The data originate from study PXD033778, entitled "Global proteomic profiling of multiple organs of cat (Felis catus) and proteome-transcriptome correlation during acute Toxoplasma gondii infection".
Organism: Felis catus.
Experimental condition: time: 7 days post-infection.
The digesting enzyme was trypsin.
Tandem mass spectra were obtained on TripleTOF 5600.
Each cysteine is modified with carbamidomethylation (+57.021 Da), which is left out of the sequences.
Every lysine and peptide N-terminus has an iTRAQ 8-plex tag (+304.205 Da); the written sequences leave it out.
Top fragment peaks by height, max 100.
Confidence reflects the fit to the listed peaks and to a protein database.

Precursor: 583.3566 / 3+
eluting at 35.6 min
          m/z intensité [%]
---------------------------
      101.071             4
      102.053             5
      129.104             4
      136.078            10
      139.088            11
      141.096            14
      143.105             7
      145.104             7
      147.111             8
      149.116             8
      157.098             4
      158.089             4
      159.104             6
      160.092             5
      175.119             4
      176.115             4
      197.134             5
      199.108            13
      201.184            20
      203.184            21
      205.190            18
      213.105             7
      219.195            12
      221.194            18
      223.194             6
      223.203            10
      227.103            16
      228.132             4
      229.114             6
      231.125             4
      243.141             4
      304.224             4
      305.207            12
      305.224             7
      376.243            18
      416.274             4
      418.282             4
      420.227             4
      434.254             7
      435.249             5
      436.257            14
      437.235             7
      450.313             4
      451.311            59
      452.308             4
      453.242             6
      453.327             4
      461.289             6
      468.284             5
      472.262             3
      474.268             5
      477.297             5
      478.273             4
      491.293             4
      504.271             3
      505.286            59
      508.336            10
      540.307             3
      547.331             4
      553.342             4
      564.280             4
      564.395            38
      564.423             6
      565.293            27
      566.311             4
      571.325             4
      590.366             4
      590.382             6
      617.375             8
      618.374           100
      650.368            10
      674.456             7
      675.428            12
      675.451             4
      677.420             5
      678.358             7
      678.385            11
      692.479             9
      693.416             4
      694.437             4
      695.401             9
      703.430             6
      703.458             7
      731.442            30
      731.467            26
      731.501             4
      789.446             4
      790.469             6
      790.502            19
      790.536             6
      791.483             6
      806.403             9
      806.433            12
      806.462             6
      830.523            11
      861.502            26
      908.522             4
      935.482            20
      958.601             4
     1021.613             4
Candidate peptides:
#1 AELIVQPELK (99%)
Modified residues: only the fixed ones | Formula: C66[13C]14H138N18[15N]2O22 | Monoisotopic mass: 1747.0705 Da | Precursor error: -12.9 ppm | Explained intensity: 36% | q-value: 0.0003 | Species: Felis catus
Fragment assignments: 451.311 -> y1, 564.395 -> y2, 790.502 -> y4, 376.243 -> b1, 505.286 -> b2, 618.374 -> b3, 731.467 -> b4, 830.523 -> b5, 958.601 -> b6, 675.428 -> y3-H2O, 477.297 -> a2, 590.382 -> a3, 703.458 -> a4, 101.071 -> imm. Q, 102.053 -> imm. E